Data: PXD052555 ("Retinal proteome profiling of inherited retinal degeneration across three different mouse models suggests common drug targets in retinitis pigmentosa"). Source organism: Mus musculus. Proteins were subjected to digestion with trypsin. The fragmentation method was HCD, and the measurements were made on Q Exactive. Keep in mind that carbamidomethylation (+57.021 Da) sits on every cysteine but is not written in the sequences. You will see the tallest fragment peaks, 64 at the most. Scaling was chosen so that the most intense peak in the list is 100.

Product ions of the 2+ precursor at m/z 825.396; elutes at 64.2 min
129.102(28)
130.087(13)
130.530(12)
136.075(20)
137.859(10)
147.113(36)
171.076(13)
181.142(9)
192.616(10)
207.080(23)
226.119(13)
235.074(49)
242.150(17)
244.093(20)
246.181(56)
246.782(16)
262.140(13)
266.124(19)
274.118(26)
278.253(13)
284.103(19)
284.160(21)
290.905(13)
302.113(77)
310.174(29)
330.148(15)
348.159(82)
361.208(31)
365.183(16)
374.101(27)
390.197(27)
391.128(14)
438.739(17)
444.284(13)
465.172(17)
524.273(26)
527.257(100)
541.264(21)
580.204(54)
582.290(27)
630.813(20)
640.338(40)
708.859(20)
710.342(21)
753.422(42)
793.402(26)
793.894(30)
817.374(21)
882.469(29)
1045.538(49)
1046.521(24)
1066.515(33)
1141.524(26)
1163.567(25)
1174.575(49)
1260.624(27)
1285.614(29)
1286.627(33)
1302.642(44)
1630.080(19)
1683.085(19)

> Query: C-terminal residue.
K (lysine).

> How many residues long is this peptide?
13 residues long.

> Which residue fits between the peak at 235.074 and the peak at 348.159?
That is a gap of 113.085, so it matches leucine or isoleucine (L/I) (residue mass 113.084).

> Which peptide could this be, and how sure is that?
M[Oxidation]SIQEYELIHQDK, probability 99%

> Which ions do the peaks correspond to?
y1-H2O	129.102
y1-NH3	130.087
Y immonium	136.075
y1	147.113
b2-CH4SO	171.076
a2	207.080
b2	235.074
y2	262.140
b3-CH4SO	284.160
b3-H2O	330.148
b3	348.159
y3	390.197
y4	527.257
b5-CH4SO	541.264
y5	640.338
y6	753.422
y7	882.469
y8	1045.538
y9	1174.575
y10-NH3	1285.614
y10-NH3 isotope	1286.627
y10	1302.642

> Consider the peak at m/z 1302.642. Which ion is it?
The peak at m/z 1302.642 is the ion y10, which here means the last 10 residues (QEYELIHQDK), charge 1+.

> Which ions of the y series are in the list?
y1, y2, y3, y4, y5, y6, y7, y8, y9 and y10.